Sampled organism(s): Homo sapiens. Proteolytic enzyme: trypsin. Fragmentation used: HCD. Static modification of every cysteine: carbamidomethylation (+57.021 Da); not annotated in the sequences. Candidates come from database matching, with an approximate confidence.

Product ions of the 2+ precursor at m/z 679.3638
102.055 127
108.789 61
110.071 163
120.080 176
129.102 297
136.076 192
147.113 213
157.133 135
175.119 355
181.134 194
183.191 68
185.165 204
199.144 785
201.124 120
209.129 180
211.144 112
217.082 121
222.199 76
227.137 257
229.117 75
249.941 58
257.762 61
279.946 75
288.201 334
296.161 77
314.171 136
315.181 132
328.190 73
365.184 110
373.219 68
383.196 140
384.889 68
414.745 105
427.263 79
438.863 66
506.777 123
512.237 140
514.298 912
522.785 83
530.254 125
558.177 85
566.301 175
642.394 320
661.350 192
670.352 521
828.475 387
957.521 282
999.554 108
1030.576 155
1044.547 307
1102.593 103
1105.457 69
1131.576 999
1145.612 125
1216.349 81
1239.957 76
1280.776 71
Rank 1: (ac)-ALSSEWKPEIR - highly likely
PTMs: acetylation on the N-terminus | Formula: C61H96N16O19 | Precursor error: +6.8 ppm | Species: Homo sapiens | Residues whose order the peaks leave open: A1-L2, P8-E9
Assignments:
mz,ion
1131.576,y9
514.298,y4
199.144,a2
670.352,precursor-H2O++
828.475,y6
175.119,y1
288.201,y2
642.394,y5
1044.547,y8
957.521,y7
227.137,b2
209.129,b2-H2O
566.301,y9++
383.196,b4-H2O
512.237,b5-H2O
314.171,b3
315.181,internal-WK
102.055,immonium E
530.254,b5
217.082,internal-SE
201.124,internal-LS
414.745,y6++
522.785,y8++
296.161,b3-H2O